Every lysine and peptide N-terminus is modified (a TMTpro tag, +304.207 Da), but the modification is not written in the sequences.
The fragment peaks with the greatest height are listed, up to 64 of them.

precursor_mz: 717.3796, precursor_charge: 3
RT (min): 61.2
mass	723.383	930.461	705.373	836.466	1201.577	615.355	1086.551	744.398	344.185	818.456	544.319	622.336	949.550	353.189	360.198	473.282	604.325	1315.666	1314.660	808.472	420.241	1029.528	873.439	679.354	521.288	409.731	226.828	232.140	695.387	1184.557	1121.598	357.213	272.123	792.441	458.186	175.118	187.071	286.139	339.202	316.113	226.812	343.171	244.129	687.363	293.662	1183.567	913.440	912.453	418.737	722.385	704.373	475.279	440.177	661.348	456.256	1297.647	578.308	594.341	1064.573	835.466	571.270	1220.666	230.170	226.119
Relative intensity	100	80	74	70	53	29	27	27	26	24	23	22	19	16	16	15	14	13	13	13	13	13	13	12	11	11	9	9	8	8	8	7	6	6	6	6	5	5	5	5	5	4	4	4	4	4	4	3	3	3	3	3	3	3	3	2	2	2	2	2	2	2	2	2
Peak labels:
y1 175.118
y2 232.140
y3 360.198
y4 473.282
y5 544.319
y6 615.355
y7 744.398
y8 873.439
y9 930.461
y10 1029.528
y11 1086.551
y12 1201.577
y13 1314.660
b1 420.241
b2 521.288
b3 622.336
b4 723.383
b5 836.466
b6 949.550
b7 1064.573
b8 1121.598
b9 1220.666
y3-NH3 343.171
y4-NH3 456.256
y9-H2O 912.453
y9-NH3 913.440
y12-H2O 1183.567
y12-NH3 1184.557
b3-H2O 604.325
b4-H2O 705.373
b5-H2O 818.456
a3 594.341
a4 695.387
a5 808.472
internal GE 187.071
internal DGV 272.123
internal IDG 286.139
internal GEE 316.113
y13 13C 1315.666
Suggested sequence: DTTTIIDGVGEEAAIQGR - 99%
Modifications: only the fixed ones; Molecular formula: C84[13C]7H153N23[15N]2O34; Theoretical neutral mass: 2149.1187 Da; Error: -0.8 ppm; Bonds covered: 17 of 17; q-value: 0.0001; Measured neutral mass: 2149.117 Da; Order taken from the database: none

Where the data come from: Peptides were generated by digestion with trypsin. Mass spectrometer used: Orbitrap Fusion Lumos.